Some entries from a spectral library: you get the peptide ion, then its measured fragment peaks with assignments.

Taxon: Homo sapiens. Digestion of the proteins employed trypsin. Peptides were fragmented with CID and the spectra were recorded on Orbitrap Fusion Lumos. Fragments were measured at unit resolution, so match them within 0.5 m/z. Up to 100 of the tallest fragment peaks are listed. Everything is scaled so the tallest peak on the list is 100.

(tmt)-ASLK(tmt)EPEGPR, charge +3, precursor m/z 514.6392
607.45		100 (b7++)
494.42		81 (b5++)
692.72		45
329.25		35 (y3)
693.51		34
555.31		31 (y5)
694.41		26
636.02		17 (b8++)
593.42		15
684.12		10 (y6 or b9++)
480.41		9
656.99		9
695.01		8
621.43		8 (y9++)
429.90		6 (b4++)
508.76		5 (precursor-H2O+++)
556.36		5 (y5 isotope)
505.71		4
502.63		4
685.28		4
492.93		4
230.21		4
542.87		4 (b6++)
312.20		3 (y3-NH3)
500.66		3
175.10		3 (y1)
330.25		2
255.13		2 (y2-NH3)
626.92		2
577.84		2
301.20		2
830.56		2
482.50		1
449.01		1
598.51		1
1056.57		1
833.56		1
645.00		1
496.37		1
501.30		1
608.82		1
538.21		1
1059.64		1
1055.67		1
831.51		1
ID confidence: 0.99

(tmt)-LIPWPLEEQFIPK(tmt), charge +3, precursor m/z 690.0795
798.75		100 (b11++)
742.17		78 (b10++)
473.35		68 (y2)
474.31		13 (y2 isotope)
799.66		11
672.29		11
586.40		10 (y3)
743.08		10
668.65		9 (b9++)
673.33		8
739.48		7 (b4)
733.43		6 (y4)
744.04		5
662.35		5
456.39		5 (b2)
624.78		4
376.27		4 (y1)
539.96		3 (b7++)
734.56		3 (y4 isotope)
789.96		3
636.49		3
577.23		3
587.42		3 (y3 isotope)
727.89		2
602.48		2
800.61		2
681.42		2
652.38		2
728.65		2
1078.70		2 (b7)
604.54		2 (b8++)
654.49		2
589.22		2
597.32		2
740.47		2 (b4 isotope)
671.38		2
784.84		2
720.00		2
777.99		2
472.52		2
598.24		2
708.21		2
549.12		2
651.52		2
626.39		2
669.70		2
601.50		2
619.22		2
576.46		2
1079.69		2 (b7 isotope)
605.32		2
620.05		2
775.66		2
646.24		1
678.49		1
670.71		1
637.36		1
655.34		1
560.22		1
647.35		1
676.12		1
753.18		1
475.28		1
910.55		1
490.10		1
635.77		1
580.14		1
1207.82		1
487.35		1
757.47		1
847.29		1
709.03		1
1140.56		1
786.85		1
949.62		1
797.84		1
677.37		1
645.23		1
559.42		1
561.37		1
640.94		1
504.35		1
622.72		1
744.82		1
861.52		1
781.58		1
ID confidence: 0.99

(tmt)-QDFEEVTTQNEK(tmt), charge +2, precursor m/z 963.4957
946.46		100
955.27		98 (precursor-NH3++)
942.43		93
900.45		87
1551.77		85
878.43		85 (b5)
950.43		77
1454.70		75
932.17		71
1769.70		68
473.19		59 (b2)
1165.62		55
879.44		53 (b5 isotope)
376.17		48 (y1)
1772.69		48
888.51		47
998.24		45
933.41		44
978.38		42
898.21		41
1422.75		39
1569.74		39
1114.69		39
1770.78		38
848.58		38 (y5)
849.58		35
1277.65		35
943.23		34
749.43		34 (b4)
1179.04		34
474.21		33
937.15		32
866.64		30
616.90		29
1049.58		29
1078.50		29 (b7)
832.27		28
1307.90		27
1162.66		27
1177.92		27
1061.51		26 (b7-NH3)
620.29		25 (b3)
949.55		24 (y6)
1768.93		24
885.00		24
935.48		23
948.54		23
890.85		23
904.48		23
828.94		23
482.10		22
1079.55		22 (b7 isotope)
1007.26		21
1552.75		21
989.09		21
1005.70		20
923.44		20
1306.74		20 (y9)
813.47		20
840.36		20
1421.77		19 (b10)
773.78		19
1260.04		19
1568.56		18 (y11)
977.35		18 (b6)
747.30		17 (y4)
845.73		17
750.45		17 (b4 isotope)
731.75		17
1163.45		16
722.40		16
1406.59		16
632.14		15
1180.31		15
876.74		15
775.87		15
1751.93		14
874.40		14
944.62		14
729.33		14 (y4-H2O)
856.72		14
852.38		14
1267.64		14
705.27		13
1028.46		13
1016.09		13
1018.61		13
737.24		12
822.85		12
864.30		12
1113.36		12
1161.52		12 (b8-H2O)
587.13		12
1453.68		12 (y10)
1290.75		12
786.03		11
887.20		11
1579.98		11
793.79		11
814.54		11
ID confidence: 0.99

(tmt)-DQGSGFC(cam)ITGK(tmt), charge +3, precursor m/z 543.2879
472.32		100
598.92		93
598.29		88 (b9++)
433.30		84 (y2)
534.33		67 (y3)
502.54		46
491.43		36 (b7++)
537.49		32 (precursor-H2O+++)
618.00		25 (b10-H2O++)
434.27		20 (y2 isotope)
359.24		19 (y1-NH3)
589.65		18
376.31		17 (y1)
535.32		15 (y3 isotope)
445.92		14
981.44		12 (b7)
647.40		11 (y4)
411.33		10 (b6++)
627.00		9 (b10++)
531.53		8
982.44		8 (b7 isotope)
821.38		8 (b6)
324.43		8
267.77		8 (y3++)
890.41		8
473.31		7
404.38		7 (y5++)
419.91		7
444.28		6
822.37		6
709.77		5
533.63		5
891.38		5
584.48		5
674.26		5 (b5)
548.08		5
644.36		4
230.17		4
516.36		4 (y3-H2O)
525.48		3
331.26		3
415.34		3 (y2-H2O)
648.36		3 (y4 isotope)
618.87		3
482.43		3
747.57		3
580.47		3
600.16		3
561.17		3
395.27		3 (y5-H2O++)
1094.57		3 (b8)
515.40		2
377.31		2 (y1 isotope)
526.20		2
536.17		2
375.30		2
1095.47		2 (b8 isotope)
488.42		2
493.31		2
477.67		2
524.54		2
629.38		2
532.45		2
436.85		2
807.47		2 (y5)
576.85		1
435.00		1
575.83		1
808.43		1
522.78		1
530.37		1
432.35		1
498.99		1
639.25		1
315.24		1
430.32		1
468.23		1
983.34		1
414.33		1
479.50		1
728.38		1
529.26		1
748.84		1
635.58		1
675.35		1 (b5 isotope)
505.18		1
ID confidence: 0.99

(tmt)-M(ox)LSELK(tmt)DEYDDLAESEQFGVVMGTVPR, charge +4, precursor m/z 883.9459
1082.24		100
958.79		68
925.74		52
1064.23		31 (b14++)
873.64		27
964.14		23 (b12++)
892.74		21
999.63		21 (b13++)
529.34		19 (y5)
1055.19		18 (b14-H2O++)
660.37		17 (y6)
759.42		15 (y7)
1002.25		14
1049.16		13
915.54		13 (y9)
1236.41		13 (b17++)
1387.91		13 (b20++)
1172.26		11 (b16++)
1021.37		11
867.59		10
1338.39		9 (b19++)
916.48		9 (y9 isotope)
852.12		7
371.21		7 (y3)
272.19		6 (y2)
907.69		6
1107.69		6 (b15++)
666.86		6
1065.06		6
760.42		5 (y7 isotope)
952.79		5
858.47		5 (y8)
1062.60		5 (y10)
642.52		5
1083.33		5
530.29		5 (y5 isotope)
472.28		5
775.96		5
1437.38		4 (b21++)
1088.11		4
792.51		4 (b9++)
741.50		4 (y7-H2O)
661.34		4 (y6 isotope)
824.48		4
1040.02		4
897.46		4
1309.97		4
964.97		4
710.93		4 (b8++)
849.83		4
926.59		3
1072.70		3
874.68		3
511.35		3 (y5-H2O)
863.82		3
709.87		3
1000.61		3
919.47		3
1388.65		3
588.98		3 (b6++)
861.69		3
1237.24		3
862.87		3
1045.63		3 (y10-NH3)
1163.25		2
848.46		2
920.19		2
871.99		2
1003.04		2
859.40		2 (y8 isotope)
793.71		2
1573.14		2
1073.60		2
1227.40		2
1438.13		2
818.45		2
1173.21		2
643.42		2
1190.59		2
1339.53		2
875.69		2
868.52		2
955.13		2
1065.80		2
756.58		2
738.85		2
819.37		2
866.09		2
860.60		2
781.72		2
1026.46		1
850.76		1
820.63		1
1143.81		1
910.33		1
1044.70		1
1098.79		1
690.43		1
960.10		1
646.40		1
ID confidence: 0.99